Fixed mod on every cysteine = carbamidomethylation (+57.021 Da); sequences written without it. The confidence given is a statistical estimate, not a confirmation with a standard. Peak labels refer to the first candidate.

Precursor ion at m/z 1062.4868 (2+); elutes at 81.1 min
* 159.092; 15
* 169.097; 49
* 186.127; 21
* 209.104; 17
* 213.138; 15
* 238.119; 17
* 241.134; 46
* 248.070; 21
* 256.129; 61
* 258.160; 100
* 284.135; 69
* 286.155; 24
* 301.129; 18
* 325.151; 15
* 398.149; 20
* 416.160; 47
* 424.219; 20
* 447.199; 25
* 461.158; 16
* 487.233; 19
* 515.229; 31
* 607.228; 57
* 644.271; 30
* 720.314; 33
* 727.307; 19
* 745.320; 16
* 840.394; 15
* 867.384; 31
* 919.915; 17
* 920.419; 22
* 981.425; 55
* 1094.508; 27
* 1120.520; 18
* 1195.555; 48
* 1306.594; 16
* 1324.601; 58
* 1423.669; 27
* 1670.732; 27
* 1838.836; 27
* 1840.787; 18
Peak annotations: 159.092 immonium W | 169.097 int PA | 209.104 int HA | 238.119 int PAS-H2O | 248.070 int SC | 256.129 int PAS | 258.160 a2 | 284.135 y3 | 286.155 b2 | 301.129 int YH | 416.160 int PASC | 447.199 y4 | 461.158 int CYH | 515.229 int PASCV | 607.228 y5 | 644.271 int PASCVE | 720.314 y6 | 867.384 y7 | 919.915 y16++ | 920.419 y16++ isotope | 981.425 y8 | 1094.508 y9 | 1195.555 y10 | 1306.594 y11-H2O | 1324.601 y11 | 1423.669 y12 | 1670.732 y14 | 1838.836 y16
Ranking:
1. WVPASCVETINFLCYHAG (confidence 0.50)
2. WVPASCVETLNFLCYHAG (confidence 0.50)
These differ only by I and L, which have the same mass.

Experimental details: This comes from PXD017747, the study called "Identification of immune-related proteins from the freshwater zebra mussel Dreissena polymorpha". Sample organism: Dreissena polymorpha. The proteins were cleaved with trypsin. The instrument in this experiment was Q Exactive HF.